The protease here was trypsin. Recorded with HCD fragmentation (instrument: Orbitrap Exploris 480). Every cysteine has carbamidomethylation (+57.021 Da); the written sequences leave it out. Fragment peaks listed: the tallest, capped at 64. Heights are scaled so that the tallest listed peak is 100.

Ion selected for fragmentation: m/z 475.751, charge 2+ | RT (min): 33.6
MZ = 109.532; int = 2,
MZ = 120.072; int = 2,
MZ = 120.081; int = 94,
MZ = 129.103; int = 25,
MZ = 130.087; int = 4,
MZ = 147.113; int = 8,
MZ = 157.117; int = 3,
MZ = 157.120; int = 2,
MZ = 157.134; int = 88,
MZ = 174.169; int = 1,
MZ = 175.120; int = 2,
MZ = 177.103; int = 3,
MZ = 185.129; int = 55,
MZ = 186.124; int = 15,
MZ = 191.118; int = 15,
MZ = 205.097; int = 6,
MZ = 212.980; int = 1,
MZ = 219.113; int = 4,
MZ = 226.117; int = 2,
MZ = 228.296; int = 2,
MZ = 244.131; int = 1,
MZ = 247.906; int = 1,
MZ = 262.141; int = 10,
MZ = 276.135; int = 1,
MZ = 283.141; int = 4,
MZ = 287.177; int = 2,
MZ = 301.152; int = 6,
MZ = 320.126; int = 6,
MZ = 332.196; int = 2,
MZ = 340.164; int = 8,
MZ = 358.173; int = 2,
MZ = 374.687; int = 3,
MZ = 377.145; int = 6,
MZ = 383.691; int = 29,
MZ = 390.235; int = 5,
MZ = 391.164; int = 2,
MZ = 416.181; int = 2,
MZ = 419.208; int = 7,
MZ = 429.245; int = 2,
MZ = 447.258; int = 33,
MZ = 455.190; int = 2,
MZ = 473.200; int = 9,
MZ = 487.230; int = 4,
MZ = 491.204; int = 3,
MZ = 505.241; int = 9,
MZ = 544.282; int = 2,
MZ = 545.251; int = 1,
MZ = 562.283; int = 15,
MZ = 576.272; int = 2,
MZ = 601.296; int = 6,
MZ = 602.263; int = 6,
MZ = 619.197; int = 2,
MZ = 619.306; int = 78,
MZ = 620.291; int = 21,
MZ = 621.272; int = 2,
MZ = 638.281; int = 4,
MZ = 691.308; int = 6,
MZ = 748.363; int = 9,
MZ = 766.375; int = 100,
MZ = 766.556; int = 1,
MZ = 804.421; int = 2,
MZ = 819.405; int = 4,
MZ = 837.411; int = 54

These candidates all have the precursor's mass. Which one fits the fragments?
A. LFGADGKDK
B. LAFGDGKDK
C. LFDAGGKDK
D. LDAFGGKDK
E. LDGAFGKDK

Answer: B
b and y ions with a match: 7 for A, 12 for B, 6 for C, 6 for D and 6 for E.

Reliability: 99%
Annotation:
120.081 → imm F
129.103 → y1-H2O
130.087 → y1-NH3
147.113 → y1
157.134 → a2
177.103 → internal FG-CO
185.129 → b2
186.124 → internal GK
191.118 → internal AF-CO
205.097 → internal FG
219.113 → internal AF
244.131 → y2-H2O
262.141 → y2
276.135 → internal AFG
301.152 → y6-H2O^2+
320.126 → internal FGD
332.196 → b3
358.173 → internal GDGK
374.687 → y7-H2O^2+
377.145 → internal FGDG
383.691 → y7^2+
390.235 → y3
391.164 → internal AFGD
416.181 → internal DGKD
419.208 → y8^2+
429.245 → y4-H2O
447.258 → y4
545.251 → y5-NH3
562.283 → y5
601.296 → y6-H2O
619.306 → y6
748.363 → y7-H2O
766.375 → y7
819.405 → y8-H2O
837.411 → y8